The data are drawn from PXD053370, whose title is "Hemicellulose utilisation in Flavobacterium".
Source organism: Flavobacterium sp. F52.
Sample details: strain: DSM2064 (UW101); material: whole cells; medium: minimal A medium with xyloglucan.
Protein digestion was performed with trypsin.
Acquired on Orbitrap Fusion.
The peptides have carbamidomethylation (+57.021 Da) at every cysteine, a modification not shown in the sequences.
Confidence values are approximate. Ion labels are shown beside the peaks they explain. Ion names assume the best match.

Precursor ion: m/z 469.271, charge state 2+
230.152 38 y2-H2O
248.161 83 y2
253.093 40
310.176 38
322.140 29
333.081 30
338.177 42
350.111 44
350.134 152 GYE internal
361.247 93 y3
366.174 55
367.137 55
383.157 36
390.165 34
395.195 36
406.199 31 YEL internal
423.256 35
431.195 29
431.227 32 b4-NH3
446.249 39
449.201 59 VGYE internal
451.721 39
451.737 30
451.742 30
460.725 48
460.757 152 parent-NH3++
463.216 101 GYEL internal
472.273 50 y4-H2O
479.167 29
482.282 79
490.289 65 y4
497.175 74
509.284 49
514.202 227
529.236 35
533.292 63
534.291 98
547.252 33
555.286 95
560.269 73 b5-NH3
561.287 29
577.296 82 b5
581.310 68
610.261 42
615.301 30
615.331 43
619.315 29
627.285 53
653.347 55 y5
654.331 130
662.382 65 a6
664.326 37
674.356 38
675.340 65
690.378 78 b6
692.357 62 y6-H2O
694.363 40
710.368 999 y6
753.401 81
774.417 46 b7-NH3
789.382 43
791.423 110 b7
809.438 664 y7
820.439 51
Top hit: KVGYELTK (0.99)
Modifications: none | Elemental formula: C43H72N10O13 | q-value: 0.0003 | Measured neutral mass: 936.527 Da | Order not shown by the fragments: none
Further peaks fit a co-eluting peptide: FNHDIYK/2 at m/z 468.73, with y2 310.176, y3 423.256, b4 514.202, b5 627.285, y5 675.340, y6 789.382